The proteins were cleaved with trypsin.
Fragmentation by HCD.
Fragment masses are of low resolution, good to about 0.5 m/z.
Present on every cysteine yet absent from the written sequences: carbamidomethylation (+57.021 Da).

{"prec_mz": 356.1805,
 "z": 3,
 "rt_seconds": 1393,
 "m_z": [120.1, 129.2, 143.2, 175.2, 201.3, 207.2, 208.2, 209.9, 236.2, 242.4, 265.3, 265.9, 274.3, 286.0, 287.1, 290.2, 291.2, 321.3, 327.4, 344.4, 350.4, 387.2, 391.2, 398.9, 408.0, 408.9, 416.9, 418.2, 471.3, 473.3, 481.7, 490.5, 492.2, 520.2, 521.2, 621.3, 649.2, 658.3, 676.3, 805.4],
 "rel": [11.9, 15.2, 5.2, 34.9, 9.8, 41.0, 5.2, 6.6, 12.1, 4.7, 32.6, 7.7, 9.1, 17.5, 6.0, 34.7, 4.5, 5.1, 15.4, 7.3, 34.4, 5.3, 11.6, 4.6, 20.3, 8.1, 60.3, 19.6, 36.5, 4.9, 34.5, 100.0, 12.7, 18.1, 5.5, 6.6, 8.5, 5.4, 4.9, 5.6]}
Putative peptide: SFREEKDR
Probability correct: 99%
Elemental formula: C44H71N15O16 | Explained intensity: 58%
Peak assignments: y1 at 175.2; y2 at 290.2; y3 2+ at 209.9; y4 2+ at 274.3; y5 at 676.3; y6 2+ at 416.9; y7 2+ at 490.5; y7 3+ at 327.4; b3 at 391.2; b4 at 520.2; b5 at 649.2; y5-H2O at 658.3; a2 at 207.2; precursor-H2O 3+ at 350.4; immonium F at 120.1; b4 M+1 at 521.2